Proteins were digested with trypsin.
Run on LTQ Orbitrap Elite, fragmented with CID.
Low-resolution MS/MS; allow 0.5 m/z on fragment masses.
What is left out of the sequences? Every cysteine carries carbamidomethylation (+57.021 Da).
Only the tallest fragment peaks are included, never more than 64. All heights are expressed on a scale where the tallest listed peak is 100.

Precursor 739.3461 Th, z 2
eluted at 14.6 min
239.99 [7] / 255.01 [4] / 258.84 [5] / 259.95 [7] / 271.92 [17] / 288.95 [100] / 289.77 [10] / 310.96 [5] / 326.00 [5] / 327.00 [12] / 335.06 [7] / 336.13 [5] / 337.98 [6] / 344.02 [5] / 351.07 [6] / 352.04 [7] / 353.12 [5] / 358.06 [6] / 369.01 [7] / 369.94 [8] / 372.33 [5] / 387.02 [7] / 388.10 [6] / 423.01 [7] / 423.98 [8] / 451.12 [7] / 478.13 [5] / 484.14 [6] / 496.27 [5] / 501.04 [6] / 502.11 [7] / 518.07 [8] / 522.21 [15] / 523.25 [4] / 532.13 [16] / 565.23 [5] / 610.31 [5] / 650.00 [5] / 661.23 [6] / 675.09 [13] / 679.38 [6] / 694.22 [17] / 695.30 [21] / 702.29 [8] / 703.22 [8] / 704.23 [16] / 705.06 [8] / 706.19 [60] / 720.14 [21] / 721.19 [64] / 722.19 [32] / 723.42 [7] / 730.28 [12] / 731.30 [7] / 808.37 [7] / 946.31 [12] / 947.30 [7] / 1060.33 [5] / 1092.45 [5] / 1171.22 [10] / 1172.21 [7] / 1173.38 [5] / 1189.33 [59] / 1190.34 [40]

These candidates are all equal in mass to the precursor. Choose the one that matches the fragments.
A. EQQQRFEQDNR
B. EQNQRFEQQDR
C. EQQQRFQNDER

Which one? A, EQQQRFEQDNR. Matching b and y ions: 10 for A, 6 for B and 6 for C.

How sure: 99%
Assigned peaks: 239.99 -> b2-H2O; 271.92 -> y2-NH3; 288.95 -> y2; 358.06 -> a3; 369.01 -> b3-NH3; 387.02 -> y3-NH3; 532.13 -> y4; 661.23 -> y5; 675.09 -> y10++; 730.28 -> precursor-H2O++; 808.37 -> y6; 946.31 -> b7; 1092.45 -> y8; 1171.22 -> b9-H2O; 1172.21 -> b9-H2O isotope; 1189.33 -> b9; 1190.34 -> b9 isotope